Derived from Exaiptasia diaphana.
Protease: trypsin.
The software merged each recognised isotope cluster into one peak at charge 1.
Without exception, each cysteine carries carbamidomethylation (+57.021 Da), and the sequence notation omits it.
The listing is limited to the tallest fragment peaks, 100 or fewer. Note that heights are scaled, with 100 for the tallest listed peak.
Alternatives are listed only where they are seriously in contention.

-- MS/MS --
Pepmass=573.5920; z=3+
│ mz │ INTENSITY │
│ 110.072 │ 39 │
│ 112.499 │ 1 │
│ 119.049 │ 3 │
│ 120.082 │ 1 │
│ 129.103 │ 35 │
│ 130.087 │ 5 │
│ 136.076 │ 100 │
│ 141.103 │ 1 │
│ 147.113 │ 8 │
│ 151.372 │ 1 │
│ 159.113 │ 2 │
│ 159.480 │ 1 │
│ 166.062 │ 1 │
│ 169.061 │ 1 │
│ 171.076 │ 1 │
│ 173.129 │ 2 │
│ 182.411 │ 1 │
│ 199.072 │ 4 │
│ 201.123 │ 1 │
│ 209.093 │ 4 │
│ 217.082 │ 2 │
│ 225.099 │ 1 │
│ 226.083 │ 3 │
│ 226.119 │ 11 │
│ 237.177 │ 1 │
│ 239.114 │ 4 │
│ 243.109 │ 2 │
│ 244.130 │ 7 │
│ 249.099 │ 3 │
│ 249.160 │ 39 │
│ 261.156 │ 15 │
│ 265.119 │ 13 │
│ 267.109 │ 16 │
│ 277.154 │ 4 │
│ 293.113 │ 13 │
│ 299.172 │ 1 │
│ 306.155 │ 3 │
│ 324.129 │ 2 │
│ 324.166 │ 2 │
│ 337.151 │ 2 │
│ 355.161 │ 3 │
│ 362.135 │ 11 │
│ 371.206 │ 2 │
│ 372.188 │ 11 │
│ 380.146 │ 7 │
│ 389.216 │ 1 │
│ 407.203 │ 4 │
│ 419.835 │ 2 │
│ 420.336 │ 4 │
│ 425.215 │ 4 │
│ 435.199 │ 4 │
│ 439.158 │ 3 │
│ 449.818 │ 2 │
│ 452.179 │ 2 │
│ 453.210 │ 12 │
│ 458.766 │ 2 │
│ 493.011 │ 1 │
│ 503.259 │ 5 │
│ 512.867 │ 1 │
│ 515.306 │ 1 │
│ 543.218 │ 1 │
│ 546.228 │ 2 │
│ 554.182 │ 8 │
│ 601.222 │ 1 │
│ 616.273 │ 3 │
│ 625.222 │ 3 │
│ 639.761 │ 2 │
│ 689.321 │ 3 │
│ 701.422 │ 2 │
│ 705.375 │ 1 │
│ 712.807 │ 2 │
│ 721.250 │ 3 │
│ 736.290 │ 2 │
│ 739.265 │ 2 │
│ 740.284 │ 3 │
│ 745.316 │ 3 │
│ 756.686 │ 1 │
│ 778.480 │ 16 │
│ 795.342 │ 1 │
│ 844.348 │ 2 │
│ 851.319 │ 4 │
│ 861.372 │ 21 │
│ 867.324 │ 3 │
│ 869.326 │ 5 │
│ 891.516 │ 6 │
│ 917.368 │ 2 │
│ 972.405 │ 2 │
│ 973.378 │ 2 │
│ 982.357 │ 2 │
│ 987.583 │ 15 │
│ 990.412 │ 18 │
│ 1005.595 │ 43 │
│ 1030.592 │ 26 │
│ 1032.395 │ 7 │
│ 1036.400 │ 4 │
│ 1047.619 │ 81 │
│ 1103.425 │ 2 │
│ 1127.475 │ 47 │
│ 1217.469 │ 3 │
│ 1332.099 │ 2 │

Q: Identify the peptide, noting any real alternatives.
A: IYESVHEGDDANQNK
Match confidence: 99%

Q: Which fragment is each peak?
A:
imm. H: 110.072
y1-H2O: 129.103
y1-NH3: 130.087
imm. Y: 136.076
y1: 147.113
int. ES-H2O: 199.072
int. ES: 217.082
int. HE-CO: 239.114
int. NQ: 243.109
y2-NH3: 244.130
int. HE-H2O: 249.099
a2: 249.160
y2: 261.156
int. YE-CO: 265.119
int. HE: 267.109
b2: 277.154
int. YE: 293.113
int. SVH-H2O: 306.155
int. HEG: 324.129
int. SVH: 324.166
int. YES-H2O: 362.135
y3-H2O: 371.206
y3-NH3: 372.188
int. YES: 380.146
y3: 389.216
int. HEGD: 439.158
int. ESVH: 453.210
y4: 503.259
y6: 689.321
y13-H2O²⁺: 712.807
y8-NH3: 844.348
y8: 861.372
y9-H2O: 972.405
y9: 990.412
y10: 1127.475

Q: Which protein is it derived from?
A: Class II aldolase/adducin N-terminal domain-containing protein (A0A913WXJ3), residues 334 to 348.

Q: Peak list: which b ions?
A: b2.